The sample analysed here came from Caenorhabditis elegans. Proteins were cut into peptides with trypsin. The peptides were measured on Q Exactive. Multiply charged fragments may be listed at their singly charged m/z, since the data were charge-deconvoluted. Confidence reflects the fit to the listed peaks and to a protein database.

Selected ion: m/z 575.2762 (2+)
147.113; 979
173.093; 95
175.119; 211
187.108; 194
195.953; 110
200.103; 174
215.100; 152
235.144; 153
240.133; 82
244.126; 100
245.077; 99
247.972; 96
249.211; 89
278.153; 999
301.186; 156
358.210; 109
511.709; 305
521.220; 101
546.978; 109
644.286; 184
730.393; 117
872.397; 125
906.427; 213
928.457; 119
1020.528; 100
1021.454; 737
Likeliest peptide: KDGEVDVEMK
ID confidence: 99%
Alternatives: none
Modifications: none
Theoretical neutral mass: 1148.5383 Da
Explained intensity: 62%
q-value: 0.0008
Source protein: Uncharacterized protein (CELE_W04C9.4, Q9TZE4)
Species: Caenorhabditis elegans
Measured neutral mass: 1148.538 Da
Order taken from the database: G3-D6, V7-E8
Marked peaks: {"y1": 147.113, "internal VD-CO": 187.108, "internal VD": 215.100, "b2": 244.126, "y2": 278.153, "b6": 644.286, "b8": 872.397, "y8": 906.427, "y9": 1021.454}